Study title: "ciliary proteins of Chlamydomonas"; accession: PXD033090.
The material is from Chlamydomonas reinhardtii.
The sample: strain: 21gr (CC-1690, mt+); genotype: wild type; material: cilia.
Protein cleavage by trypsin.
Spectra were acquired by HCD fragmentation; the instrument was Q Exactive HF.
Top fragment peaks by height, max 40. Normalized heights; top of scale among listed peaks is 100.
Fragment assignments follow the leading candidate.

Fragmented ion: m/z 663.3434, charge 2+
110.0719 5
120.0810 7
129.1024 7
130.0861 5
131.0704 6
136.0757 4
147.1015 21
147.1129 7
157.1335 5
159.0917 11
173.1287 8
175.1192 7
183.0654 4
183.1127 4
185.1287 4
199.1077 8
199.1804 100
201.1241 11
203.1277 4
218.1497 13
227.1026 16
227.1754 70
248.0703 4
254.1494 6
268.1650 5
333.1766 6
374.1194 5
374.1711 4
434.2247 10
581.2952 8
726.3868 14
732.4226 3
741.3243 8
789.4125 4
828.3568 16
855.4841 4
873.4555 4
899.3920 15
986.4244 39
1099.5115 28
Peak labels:
199.1804 a2
227.1754 b2
986.4244 y9
1099.5115 y10
828.3568 y7
899.3920 y8
218.1497 y2
201.1241 y2-NH3
434.2247 y4
581.2952 y5
741.3243 y6
120.0810 immonium F
129.1024 y1-H2O
147.1129 y1
333.1766 y3
130.0861 y1-NH3
248.0703 internal SC(cam)
Top hit: LLLSASC(cam)FTDAK
Estimated probability: 99%
Precursor error: +1.9 ppm | Explained intensity: 70% | Cleavages seen: 10 of 11 | Observed mass: 1324.672 Da | Order not shown by the fragments: none